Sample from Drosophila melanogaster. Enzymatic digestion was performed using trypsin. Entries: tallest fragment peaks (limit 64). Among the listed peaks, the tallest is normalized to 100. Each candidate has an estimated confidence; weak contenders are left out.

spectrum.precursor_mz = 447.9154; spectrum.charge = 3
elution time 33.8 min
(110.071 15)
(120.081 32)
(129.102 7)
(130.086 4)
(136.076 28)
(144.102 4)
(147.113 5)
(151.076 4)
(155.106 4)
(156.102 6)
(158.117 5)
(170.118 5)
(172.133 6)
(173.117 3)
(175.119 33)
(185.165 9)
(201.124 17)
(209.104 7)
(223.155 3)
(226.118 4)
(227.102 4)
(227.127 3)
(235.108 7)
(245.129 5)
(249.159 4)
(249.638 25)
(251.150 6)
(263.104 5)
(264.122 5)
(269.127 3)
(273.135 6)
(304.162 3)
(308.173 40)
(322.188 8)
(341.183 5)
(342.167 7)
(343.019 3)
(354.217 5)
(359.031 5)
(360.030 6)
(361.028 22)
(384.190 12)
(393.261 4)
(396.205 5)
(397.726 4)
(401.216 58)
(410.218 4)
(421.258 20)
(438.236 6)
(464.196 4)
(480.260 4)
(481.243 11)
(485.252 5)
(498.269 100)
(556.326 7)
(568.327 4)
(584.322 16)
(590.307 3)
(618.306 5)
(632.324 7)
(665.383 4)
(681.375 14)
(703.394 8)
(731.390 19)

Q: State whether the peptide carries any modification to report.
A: No, there is none to report.

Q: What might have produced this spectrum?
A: VAHIYFLPPER [very strong]

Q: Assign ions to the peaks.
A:
110.071 → imm. H
120.081 → imm. F
136.076 → imm. Y
175.119 → y1
209.104 → internal-AH
223.155 → internal-HI-CO
227.102 → internal-PE
249.638 → y4++
251.150 → internal-HI
304.162 → y2
308.173 → b3
322.188 → internal-AHI
384.190 → y3-NH3
393.261 → a4
401.216 → y3
421.258 → b4
480.260 → y4-H2O
481.243 → y4-NH3
485.252 → internal-AHIY
498.269 → y4
556.326 → a5
584.322 → b5
703.394 → a6
731.390 → b6

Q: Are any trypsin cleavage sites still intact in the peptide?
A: Count: 0.

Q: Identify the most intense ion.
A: Peak m/z 498.269 -> y4: the last 4 residues (PPER), charge 1+.